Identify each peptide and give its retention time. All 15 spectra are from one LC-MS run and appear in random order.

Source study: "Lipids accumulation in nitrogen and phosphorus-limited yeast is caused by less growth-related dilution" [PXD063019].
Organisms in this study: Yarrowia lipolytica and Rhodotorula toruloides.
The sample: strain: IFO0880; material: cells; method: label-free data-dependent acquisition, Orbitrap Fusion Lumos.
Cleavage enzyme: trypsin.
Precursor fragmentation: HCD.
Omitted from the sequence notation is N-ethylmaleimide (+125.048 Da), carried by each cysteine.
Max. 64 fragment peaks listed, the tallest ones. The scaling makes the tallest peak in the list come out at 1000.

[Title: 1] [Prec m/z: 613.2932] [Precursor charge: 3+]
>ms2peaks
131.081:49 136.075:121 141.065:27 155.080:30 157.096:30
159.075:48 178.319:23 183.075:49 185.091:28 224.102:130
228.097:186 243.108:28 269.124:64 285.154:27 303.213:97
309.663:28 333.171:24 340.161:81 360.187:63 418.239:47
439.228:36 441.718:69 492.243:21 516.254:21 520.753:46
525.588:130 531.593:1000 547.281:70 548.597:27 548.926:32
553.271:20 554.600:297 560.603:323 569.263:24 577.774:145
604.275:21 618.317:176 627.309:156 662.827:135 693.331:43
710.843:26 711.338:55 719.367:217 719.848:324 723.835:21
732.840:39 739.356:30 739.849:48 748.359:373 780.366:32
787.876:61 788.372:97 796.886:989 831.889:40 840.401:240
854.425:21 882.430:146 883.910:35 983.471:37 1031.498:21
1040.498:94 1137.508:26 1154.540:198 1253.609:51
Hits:
1) ASSPGNAVNGTYTAEDRK: 0.99
Peak identities:
* 303.213 = y2
* 418.239 = y3
* 547.281 = y4
* 618.317 = y5
* 309.663 = y5++
* 719.367 = y6
* 360.187 = y6++
* 882.430 = y7
* 441.718 = y7++
* 983.471 = y8
* 492.243 = y8++
* 1040.498 = y9
* 520.753 = y9++
* 1154.540 = y10
* 577.774 = y10++
* 1253.609 = y11
* 627.309 = y11++
* 662.827 = y12++
* 719.848 = y13++
* 748.359 = y14++
* 796.886 = y15++
* 531.593 = y15+++
* 840.401 = y16++
* 560.603 = y16+++
* 883.910 = y17++
* 159.075 = b2
* 1137.508 = y10-NH3
* 569.263 = y10-NH3++
* 710.843 = y13-H2O++
* 711.338 = y13-NH3++
* 739.356 = y14-H2O++
* 739.849 = y14-NH3++
* 787.876 = y15-H2O++
* 788.372 = y15-NH3++
* 831.889 = y16-NH3++
* 141.065 = b2-H2O
* 228.097 = b3-H2O
* 780.366 = b9-H2O
* 131.081 = a2
* 155.080 = internal PG
* 157.096 = internal SP-CO
* 185.091 = internal SP
* 243.108 = internal GNA
* 269.124 = internal PGN
* 285.154 = internal NAV
* 340.161 = internal PGNA
* 439.228 = internal PGNAV
* 553.271 = internal PGNAVN
* 136.075 = Y immonium
RT (min): 23.4

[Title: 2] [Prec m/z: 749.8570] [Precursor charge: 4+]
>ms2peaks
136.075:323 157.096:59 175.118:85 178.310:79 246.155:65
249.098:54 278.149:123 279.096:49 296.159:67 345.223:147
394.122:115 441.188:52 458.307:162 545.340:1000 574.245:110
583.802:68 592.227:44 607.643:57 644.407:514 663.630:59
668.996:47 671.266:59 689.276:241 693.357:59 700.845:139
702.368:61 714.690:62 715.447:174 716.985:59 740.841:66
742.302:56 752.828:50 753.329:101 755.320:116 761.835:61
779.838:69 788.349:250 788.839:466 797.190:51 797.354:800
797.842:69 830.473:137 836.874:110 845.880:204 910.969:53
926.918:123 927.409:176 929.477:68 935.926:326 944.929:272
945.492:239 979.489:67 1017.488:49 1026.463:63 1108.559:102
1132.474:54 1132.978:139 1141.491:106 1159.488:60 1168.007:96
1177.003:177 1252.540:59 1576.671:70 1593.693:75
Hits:
1) QHGYQQLSQAEHDAPPTYDDAVSLVAR: 0.99
Peak identities:
* 175.118 = y1
* 246.155 = y2
* 345.223 = y3
* 458.307 = y4
* 545.340 = y5
* 644.407 = y6
* 715.447 = y7
* 830.473 = y8
* 945.492 = y9
* 1108.559 = y10
* 761.835 = b13++
* 1593.693 = b14
* 797.354 = b14++
* 845.880 = b15++
* 944.929 = b17++
* 1026.463 = b18++
* 1141.491 = b20++
* 1177.003 = b21++
* 693.357 = y13-H2O++
* 249.098 = b2-NH3
* 752.828 = b13-H2O++
* 753.329 = b13-NH3++
* 1576.671 = b14-NH3
* 788.349 = b14-H2O++
* 788.839 = b14-NH3++
* 836.874 = b15-H2O++
* 935.926 = b17-H2O++
* 1132.474 = b20-H2O++
* 1132.978 = b20-NH3++
* 1168.007 = b21-H2O++
* 278.149 = internal PPT-H2O
* 279.096 = internal YD
* 296.159 = internal PPT
* 394.122 = internal YDD
* 574.245 = internal PPTYD
* 592.227 = internal PTYDD
* 689.276 = internal PPTYDD
* 136.075 = Y immonium
RT (min): 58.3

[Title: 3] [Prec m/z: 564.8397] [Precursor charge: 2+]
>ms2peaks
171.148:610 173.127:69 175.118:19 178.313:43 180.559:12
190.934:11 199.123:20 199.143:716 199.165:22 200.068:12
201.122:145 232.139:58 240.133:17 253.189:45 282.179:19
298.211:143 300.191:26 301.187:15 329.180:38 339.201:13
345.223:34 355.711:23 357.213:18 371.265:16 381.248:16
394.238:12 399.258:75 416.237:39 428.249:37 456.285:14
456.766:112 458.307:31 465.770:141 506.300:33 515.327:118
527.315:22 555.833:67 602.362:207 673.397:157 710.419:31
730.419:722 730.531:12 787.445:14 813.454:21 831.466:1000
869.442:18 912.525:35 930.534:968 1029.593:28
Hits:
1) VVVTGASGLLGR: 0.99
Peak identities:
* 175.118 = y1
* 232.139 = y2
* 345.223 = y3
* 458.307 = y4
* 515.327 = y5
* 602.362 = y6
* 673.397 = y7
* 730.419 = y8
* 831.466 = y9
* 416.237 = y9++
* 930.534 = y10
* 465.770 = y10++
* 1029.593 = y11
* 199.143 = b2
* 298.211 = b3
* 399.258 = b4
* 456.285 = b5
* 527.315 = b6
* 813.454 = y9-H2O
* 912.525 = y10-H2O
* 456.766 = y10-H2O++
* 506.300 = y11-H2O++
* 381.248 = b4-H2O
* 171.148 = a2
* 371.265 = a4
* 555.833 = prec-H2O++
* 173.127 = internal VT-CO
* 201.122 = internal VT
* 282.179 = internal VVT-H2O
* 300.191 = internal VVT
* 329.180 = internal VTGA
* 357.213 = internal VVTG
RT (min): 53.9

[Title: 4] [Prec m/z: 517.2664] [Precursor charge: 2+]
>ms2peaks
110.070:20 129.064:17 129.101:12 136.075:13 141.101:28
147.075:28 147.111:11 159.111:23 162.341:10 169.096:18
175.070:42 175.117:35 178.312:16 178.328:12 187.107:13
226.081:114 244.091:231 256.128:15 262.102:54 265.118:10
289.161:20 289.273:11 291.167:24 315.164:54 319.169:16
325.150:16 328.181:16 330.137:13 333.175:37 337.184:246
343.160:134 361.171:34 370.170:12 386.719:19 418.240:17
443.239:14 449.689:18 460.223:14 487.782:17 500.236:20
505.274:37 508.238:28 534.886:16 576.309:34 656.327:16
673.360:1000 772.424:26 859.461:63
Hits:
1) SSSVPASVSGR: 0.99
Peak identities:
* 175.117 = y1
* 319.169 = y3
* 418.240 = y4
* 505.274 = y5
* 576.309 = y6
* 673.360 = y7
* 337.184 = y7++
* 772.424 = y8
* 386.719 = y8++
* 859.461 = y9
* 175.070 = b2
* 262.102 = b3
* 361.171 = b4
* 656.327 = y7-NH3
* 328.181 = y7-H2O++
* 244.091 = b3-H2O
* 343.160 = b4-H2O
* 147.075 = a2
* 333.175 = a4
* 141.101 = internal PA-CO
* 159.111 = internal SV-CO
* 169.096 = internal PA
* 187.107 = internal SV
* 256.128 = internal PAS
RT (min): 22.1

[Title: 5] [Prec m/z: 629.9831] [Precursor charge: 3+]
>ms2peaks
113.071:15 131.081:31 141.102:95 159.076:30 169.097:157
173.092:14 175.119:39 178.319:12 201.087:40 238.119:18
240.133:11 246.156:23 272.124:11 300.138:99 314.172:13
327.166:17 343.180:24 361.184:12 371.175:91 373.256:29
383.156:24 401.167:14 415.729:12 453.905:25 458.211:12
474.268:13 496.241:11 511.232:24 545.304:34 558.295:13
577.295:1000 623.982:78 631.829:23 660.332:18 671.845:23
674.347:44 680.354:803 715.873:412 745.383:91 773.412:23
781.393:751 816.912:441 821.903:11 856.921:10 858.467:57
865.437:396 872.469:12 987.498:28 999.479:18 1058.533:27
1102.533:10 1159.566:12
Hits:
1) GTPAMAPFVGEEGRDVVR: 0.99
Peak identities:
* 175.119 = y1
* 373.256 = y3
* 415.729 = y7++
* 558.295 = y10++
* 631.829 = y11++
* 680.354 = y12++
* 715.873 = y13++
* 781.393 = y14++
* 816.912 = y15++
* 865.437 = y16++
* 577.295 = y16+++
* 159.076 = b2
* 327.166 = b4
* 458.211 = b5
* 999.479 = y9-NH3
* 671.845 = y12-NH3++
* 856.921 = y16-NH3++
* 238.119 = b3-H2O
* 511.232 = b6-H2O
* 131.081 = a2
* 623.982 = prec-H2O+++
* 141.102 = internal PA-CO
* 169.097 = internal PA
* 300.138 = internal PAM
* 314.172 = internal DVV
* 371.175 = internal PAMA
RT (min): 55.0

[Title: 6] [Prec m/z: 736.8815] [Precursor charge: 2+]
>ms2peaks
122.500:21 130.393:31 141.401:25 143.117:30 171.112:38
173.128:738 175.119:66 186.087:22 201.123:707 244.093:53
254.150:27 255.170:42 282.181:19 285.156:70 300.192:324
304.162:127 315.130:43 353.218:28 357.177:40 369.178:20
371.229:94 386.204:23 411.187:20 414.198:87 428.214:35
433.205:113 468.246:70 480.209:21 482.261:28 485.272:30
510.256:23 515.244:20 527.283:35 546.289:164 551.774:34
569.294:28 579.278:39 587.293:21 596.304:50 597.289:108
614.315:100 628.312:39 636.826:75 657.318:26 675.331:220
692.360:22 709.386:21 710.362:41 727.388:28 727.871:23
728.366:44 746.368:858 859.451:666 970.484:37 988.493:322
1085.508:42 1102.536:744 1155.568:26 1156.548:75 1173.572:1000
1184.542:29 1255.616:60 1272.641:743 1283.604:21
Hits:
1) TVVANEIAELEER: 0.99
Peak identities:
* 175.119 = y1
* 304.162 = y2
* 433.205 = y3
* 546.289 = y4
* 675.331 = y5
* 746.368 = y6
* 859.451 = y7
* 988.493 = y8
* 1102.536 = y9
* 551.774 = y9++
* 1173.572 = y10
* 587.293 = y10++
* 1272.641 = y11
* 636.826 = y11++
* 201.123 = b2
* 300.192 = b3
* 371.229 = b4
* 485.272 = b5
* 614.315 = b6
* 657.318 = y5-H2O
* 970.484 = y8-H2O
* 1085.508 = y9-NH3
* 1155.568 = y10-H2O
* 1156.548 = y10-NH3
* 1255.616 = y11-NH3
* 628.312 = y11-NH3++
* 282.181 = b3-H2O
* 353.218 = b4-H2O
* 468.246 = b5-NH3
* 596.304 = b6-H2O
* 597.289 = b6-NH3
* 709.386 = b7-H2O
* 173.128 = a2
* 727.871 = prec-H2O++
* 728.366 = prec-NH3++
* 143.117 = internal VA-CO
* 171.112 = internal VA
* 186.087 = internal AN
* 244.093 = internal NE
* 285.156 = internal VAN
* 315.130 = internal ANE
* 357.177 = internal NEI
* 414.198 = internal VANE
* 428.214 = internal ANEI
RT (min): 63.5

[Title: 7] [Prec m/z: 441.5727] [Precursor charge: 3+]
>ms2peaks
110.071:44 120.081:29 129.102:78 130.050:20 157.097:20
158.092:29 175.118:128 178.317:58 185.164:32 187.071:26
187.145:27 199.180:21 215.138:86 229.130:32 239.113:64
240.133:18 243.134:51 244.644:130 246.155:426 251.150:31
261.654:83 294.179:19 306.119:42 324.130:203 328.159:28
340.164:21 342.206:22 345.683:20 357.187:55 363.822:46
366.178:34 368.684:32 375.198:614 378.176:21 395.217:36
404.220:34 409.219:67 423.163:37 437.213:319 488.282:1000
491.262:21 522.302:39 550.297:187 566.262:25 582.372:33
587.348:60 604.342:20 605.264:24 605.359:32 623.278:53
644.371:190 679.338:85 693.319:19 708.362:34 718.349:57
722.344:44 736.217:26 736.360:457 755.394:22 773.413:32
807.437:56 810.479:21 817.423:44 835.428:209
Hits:
1) ADHLIEGVLEAR: 0.99
Peak identities:
* 175.118 = y1
* 246.155 = y2
* 375.198 = y3
* 488.282 = y4
* 244.644 = y4++
* 587.348 = y5
* 294.179 = y5++
* 644.371 = y6
* 773.413 = y7
* 187.071 = b2
* 324.130 = b3
* 437.213 = b4
* 550.297 = b5
* 679.338 = b6
* 736.360 = b7
* 368.684 = b7++
* 835.428 = b8
* 158.092 = y1-NH3
* 229.130 = y2-NH3
* 357.187 = y3-H2O
* 306.119 = b3-H2O
* 718.349 = b7-H2O
* 817.423 = b8-H2O
* 409.219 = a4
* 522.302 = a5
* 708.362 = a7
* 807.437 = a8
* 129.102 = internal GV-CO
* 157.097 = internal GV
* 215.138 = internal IE-CO
* 243.134 = internal IE
* 251.150 = internal HL
* 366.178 = internal DHL
* 110.071 = H immonium
RT (min): 54.4

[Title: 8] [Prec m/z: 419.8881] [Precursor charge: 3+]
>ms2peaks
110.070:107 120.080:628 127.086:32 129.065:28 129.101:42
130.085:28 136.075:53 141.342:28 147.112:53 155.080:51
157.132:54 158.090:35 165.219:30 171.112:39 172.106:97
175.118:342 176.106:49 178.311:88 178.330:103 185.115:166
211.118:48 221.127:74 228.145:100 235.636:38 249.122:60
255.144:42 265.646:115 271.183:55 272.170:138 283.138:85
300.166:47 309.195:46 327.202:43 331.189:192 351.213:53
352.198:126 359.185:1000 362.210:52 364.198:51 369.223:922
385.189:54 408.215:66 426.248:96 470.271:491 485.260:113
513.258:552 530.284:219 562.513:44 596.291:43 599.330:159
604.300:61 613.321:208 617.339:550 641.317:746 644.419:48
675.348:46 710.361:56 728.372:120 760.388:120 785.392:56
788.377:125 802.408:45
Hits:
1) RAMPGQFTPPR: 0.99
Peak identities:
* 175.118 = y1
* 272.170 = y2
* 369.223 = y3
* 185.115 = y3++
* 470.271 = y4
* 235.636 = y4++
* 617.339 = y5
* 802.408 = y7
* 228.145 = b2
* 359.185 = b3
* 513.258 = b5
* 641.317 = b6
* 788.377 = b7
* 158.090 = y1-NH3
* 255.144 = y2-NH3
* 351.213 = y3-H2O
* 352.198 = y3-NH3
* 599.330 = y5-H2O
* 300.166 = y5-H2O++
* 728.372 = y6-NH3
* 364.198 = y6-H2O++
* 785.392 = y7-NH3
* 211.118 = b2-NH3
* 331.189 = a3
* 485.260 = a5
* 613.321 = a6
* 760.388 = a7
* 127.086 = internal PG-CO
* 155.080 = internal PG
* 221.127 = internal FT-CO
* 249.122 = internal FT
* 283.138 = internal PGQ
* 120.080 = F immonium
RT (min): 33.3

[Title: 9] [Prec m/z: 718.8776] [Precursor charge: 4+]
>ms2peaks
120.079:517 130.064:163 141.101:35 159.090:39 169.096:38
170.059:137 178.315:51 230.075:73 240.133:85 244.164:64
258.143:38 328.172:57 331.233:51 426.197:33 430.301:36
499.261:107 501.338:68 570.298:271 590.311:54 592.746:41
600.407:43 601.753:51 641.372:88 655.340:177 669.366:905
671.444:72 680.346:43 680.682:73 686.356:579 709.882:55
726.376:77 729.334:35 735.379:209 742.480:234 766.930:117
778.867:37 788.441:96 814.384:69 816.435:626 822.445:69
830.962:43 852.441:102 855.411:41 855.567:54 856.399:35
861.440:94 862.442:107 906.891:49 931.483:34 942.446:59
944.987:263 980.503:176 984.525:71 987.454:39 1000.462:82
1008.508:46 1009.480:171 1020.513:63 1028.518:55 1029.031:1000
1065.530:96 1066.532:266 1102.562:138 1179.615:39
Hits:
1) RINDAVFPACQGGPHNNTIAAVAVALK: 0.99
Peak identities:
* 331.233 = y3
* 430.301 = y4
* 501.338 = y5
* 600.407 = y6
* 671.444 = y7
* 742.480 = y8
* 855.567 = y9
* 766.930 = y16++
* 830.962 = y17++
* 944.987 = y18++
* 980.503 = y19++
* 1029.031 = y20++
* 686.356 = y20+++
* 1102.562 = y21++
* 735.379 = y21+++
* 499.261 = b4
* 570.298 = b5
* 669.366 = b6
* 816.435 = b7
* 984.525 = b9
* 822.445 = y17-NH3++
* 1020.513 = y20-NH3++
* 1000.462 = b18-H2O++
* 641.372 = a6
* 788.441 = a7
* 141.101 = internal PA-CO
* 169.096 = internal PA
* 230.075 = internal ND
* 120.079 = F immonium
RT (min): 75.0

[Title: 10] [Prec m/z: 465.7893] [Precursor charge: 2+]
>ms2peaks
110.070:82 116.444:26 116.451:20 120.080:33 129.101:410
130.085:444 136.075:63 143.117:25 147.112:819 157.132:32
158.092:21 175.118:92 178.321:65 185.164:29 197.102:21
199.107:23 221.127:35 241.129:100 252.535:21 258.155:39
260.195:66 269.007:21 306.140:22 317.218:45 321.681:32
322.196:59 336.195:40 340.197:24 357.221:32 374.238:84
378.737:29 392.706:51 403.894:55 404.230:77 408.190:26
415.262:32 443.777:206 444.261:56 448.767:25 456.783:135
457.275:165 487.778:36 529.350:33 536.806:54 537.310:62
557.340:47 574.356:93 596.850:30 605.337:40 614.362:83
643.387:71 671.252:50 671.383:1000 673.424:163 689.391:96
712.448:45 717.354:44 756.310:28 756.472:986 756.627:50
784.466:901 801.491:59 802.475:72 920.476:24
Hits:
1) TRVSLGGIK: 0.99
Peak identities:
* 147.112 = y1
* 260.195 = y2
* 317.218 = y3
* 374.238 = y4
* 574.356 = y6
* 673.424 = y7
* 415.262 = y8++
* 258.155 = b2
* 357.221 = b3
* 444.261 = b4
* 557.340 = b5
* 614.362 = b6
* 671.383 = b7
* 336.195 = b7++
* 784.466 = b8
* 129.101 = y1-H2O
* 130.085 = y1-NH3
* 241.129 = b2-NH3
* 340.197 = b3-NH3
* 643.387 = a7
* 756.472 = a8
* 456.783 = prec-H2O++
* 457.275 = prec-NH3++
RT (min): 31.3

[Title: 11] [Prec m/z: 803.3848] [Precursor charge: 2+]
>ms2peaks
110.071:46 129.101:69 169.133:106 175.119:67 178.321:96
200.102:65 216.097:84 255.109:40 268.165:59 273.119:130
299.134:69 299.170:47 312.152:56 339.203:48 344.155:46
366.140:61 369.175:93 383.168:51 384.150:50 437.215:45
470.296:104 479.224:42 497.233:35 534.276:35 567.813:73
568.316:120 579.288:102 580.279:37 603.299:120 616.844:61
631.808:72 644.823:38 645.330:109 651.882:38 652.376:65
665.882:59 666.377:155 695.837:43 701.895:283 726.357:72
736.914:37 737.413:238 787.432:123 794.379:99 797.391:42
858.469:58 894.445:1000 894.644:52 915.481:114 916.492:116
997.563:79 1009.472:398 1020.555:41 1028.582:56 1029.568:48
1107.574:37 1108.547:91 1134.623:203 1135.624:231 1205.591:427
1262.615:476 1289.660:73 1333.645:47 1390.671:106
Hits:
1) TNGAGPVDPAFAAFDR: 0.99
Peak identities:
* 175.119 = y1
* 437.215 = y3
* 579.288 = y5
* 726.357 = y6
* 797.391 = y7
* 894.445 = y8
* 1009.472 = y9
* 1108.547 = y10
* 1205.591 = y11
* 603.299 = y11++
* 1262.615 = y12
* 631.808 = y12++
* 1333.645 = y13
* 1390.671 = y14
* 695.837 = y14++
* 216.097 = b2
* 273.119 = b3
* 344.155 = b4
* 255.109 = b3-H2O
* 383.168 = b5-H2O
* 384.150 = b5-NH3
* 794.379 = prec-H2O++
* 312.152 = internal PVD
* 369.175 = internal GPVD
RT (min): 64.9

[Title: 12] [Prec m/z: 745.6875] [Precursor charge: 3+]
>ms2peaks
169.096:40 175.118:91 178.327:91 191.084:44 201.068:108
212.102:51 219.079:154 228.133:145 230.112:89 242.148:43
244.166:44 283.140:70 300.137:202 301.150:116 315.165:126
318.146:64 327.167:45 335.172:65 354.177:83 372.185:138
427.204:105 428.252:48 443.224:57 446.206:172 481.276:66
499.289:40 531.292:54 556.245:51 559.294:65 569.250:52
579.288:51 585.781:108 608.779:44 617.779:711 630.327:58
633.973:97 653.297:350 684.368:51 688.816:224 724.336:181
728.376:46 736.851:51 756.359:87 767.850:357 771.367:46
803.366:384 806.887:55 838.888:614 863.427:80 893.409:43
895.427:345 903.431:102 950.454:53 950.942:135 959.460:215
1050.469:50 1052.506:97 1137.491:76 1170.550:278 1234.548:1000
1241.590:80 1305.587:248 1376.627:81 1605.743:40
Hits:
1) MSVQLAASAAAPSM[Oxidation]FSLEHDR: 0.99
Peak identities:
* 175.118 = y1
* 427.204 = y3
* 556.245 = y4
* 335.172 = y5++
* 756.359 = y6
* 903.431 = y7
* 1050.469 = y8
* 1137.491 = y9
* 569.250 = y9++
* 1234.548 = y10
* 617.779 = y10++
* 1305.587 = y11
* 653.297 = y11++
* 1376.627 = y12
* 688.816 = y12++
* 724.336 = y13++
* 767.850 = y14++
* 1605.743 = y15
* 803.366 = y15++
* 838.888 = y16++
* 895.427 = y17++
* 959.460 = y18++
* 1052.506 = y20++
* 219.079 = b2
* 318.146 = b3
* 446.206 = b4
* 559.294 = b5
* 630.327 = b6
* 1170.550 = y10-CH4SO
* 585.781 = y10-CH4SO++
* 608.779 = y10-H2O++
* 1241.590 = y11-CH4SO
* 806.887 = y16-CH4SO++
* 863.427 = y17-CH4SO++
* 950.454 = y18-H2O++
* 950.942 = y18-NH3++
* 201.068 = b2-H2O
* 300.137 = b3-H2O
* 771.367 = b8-NH3
* 191.084 = a2
* 531.292 = a5
* 169.096 = internal AP
* 212.102 = internal AAS-H2O
* 228.133 = internal VQ
* 230.112 = internal AAS
* 242.148 = internal QL
* 301.150 = internal AASA
* 315.165 = internal SVQ
* 327.167 = internal AAPS
* 428.252 = internal SVQL
RT (min): 62.7

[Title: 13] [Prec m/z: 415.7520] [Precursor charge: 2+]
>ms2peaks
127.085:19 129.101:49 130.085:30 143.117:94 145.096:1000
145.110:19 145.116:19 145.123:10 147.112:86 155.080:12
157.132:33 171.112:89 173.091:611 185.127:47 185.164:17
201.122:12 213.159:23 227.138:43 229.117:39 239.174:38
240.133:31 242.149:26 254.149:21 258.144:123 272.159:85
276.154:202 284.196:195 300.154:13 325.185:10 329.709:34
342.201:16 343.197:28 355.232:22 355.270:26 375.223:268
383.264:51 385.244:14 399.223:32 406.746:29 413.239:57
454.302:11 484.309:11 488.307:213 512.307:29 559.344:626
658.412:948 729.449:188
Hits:
1) TAVAIVEK: 0.99
Peak identities:
* 147.112 = y1
* 276.154 = y2
* 375.223 = y3
* 488.307 = y4
* 559.344 = y5
* 658.412 = y6
* 329.709 = y6++
* 729.449 = y7
* 173.091 = b2
* 272.159 = b3
* 343.197 = b4
* 129.101 = y1-H2O
* 130.085 = y1-NH3
* 258.144 = y2-H2O
* 155.080 = b2-H2O
* 254.149 = b3-H2O
* 325.185 = b4-H2O
* 145.096 = a2
* 406.746 = prec-H2O++
* 143.117 = internal AV-CO
* 157.132 = internal AI-CO
* 171.112 = internal AV
* 185.127 = internal AI
* 185.164 = internal IV-CO
* 201.122 = internal VE-CO
* 213.159 = internal IV
* 229.117 = internal VE
* 242.149 = internal AVA
* 284.196 = internal VAI
* 342.201 = internal IVE
* 355.232 = internal AVAI
* 383.264 = internal VAIV
* 413.239 = internal AIVE
RT (min): 31.8

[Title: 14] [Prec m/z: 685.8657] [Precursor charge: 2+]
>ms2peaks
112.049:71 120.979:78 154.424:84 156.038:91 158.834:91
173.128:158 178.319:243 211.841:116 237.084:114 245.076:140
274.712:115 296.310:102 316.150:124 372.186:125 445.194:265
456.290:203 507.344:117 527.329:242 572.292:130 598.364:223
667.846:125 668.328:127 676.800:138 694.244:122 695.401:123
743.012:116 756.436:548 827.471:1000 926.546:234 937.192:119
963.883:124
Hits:
1) SIDEVAASAAPLAR: 0.99
Peak identities:
* 456.290 = y4
* 527.329 = y5
* 598.364 = y6
* 756.436 = y8
* 827.471 = y9
* 926.546 = y10
* 316.150 = b3
* 445.194 = b4
* 668.328 = b7-H2O
* 173.128 = a2
* 245.076 = internal DE
RT (min): 52.5

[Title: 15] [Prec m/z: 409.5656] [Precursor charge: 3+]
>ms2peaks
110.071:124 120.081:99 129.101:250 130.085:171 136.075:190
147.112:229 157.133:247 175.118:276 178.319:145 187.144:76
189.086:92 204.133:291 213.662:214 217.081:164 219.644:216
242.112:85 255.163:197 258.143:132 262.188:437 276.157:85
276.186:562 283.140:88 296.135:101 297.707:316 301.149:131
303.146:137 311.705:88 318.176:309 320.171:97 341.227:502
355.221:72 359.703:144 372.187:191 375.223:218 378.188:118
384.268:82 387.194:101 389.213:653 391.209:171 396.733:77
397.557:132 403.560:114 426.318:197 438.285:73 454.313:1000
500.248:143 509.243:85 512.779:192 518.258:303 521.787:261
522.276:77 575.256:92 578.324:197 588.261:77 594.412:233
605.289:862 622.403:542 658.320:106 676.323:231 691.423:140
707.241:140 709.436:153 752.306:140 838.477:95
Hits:
1) ALRLPASEANGK: 0.99
Peak identities:
* 147.112 = y1
* 204.133 = y2
* 318.176 = y3
* 389.213 = y4
* 518.258 = y5
* 605.289 = y6
* 303.146 = y6++
* 676.323 = y7
* 387.194 = y8++
* 521.787 = y10++
* 578.324 = y11++
* 341.227 = b3
* 454.313 = b4
* 276.186 = b5++
* 622.403 = b6
* 311.705 = b6++
* 709.436 = b7
* 355.221 = b7++
* 838.477 = b8
* 129.101 = y1-H2O
* 130.085 = y1-NH3
* 301.149 = y3-NH3
* 372.187 = y4-NH3
* 500.248 = y5-H2O
* 588.261 = y6-NH3
* 658.320 = y7-H2O
* 378.188 = y8-H2O++
* 512.779 = y10-H2O++
* 691.423 = b7-H2O
* 157.133 = a2
* 426.318 = a4
* 403.560 = prec-H2O+++
* 189.086 = internal SE-CO
* 217.081 = internal SE
RT (min): 31.1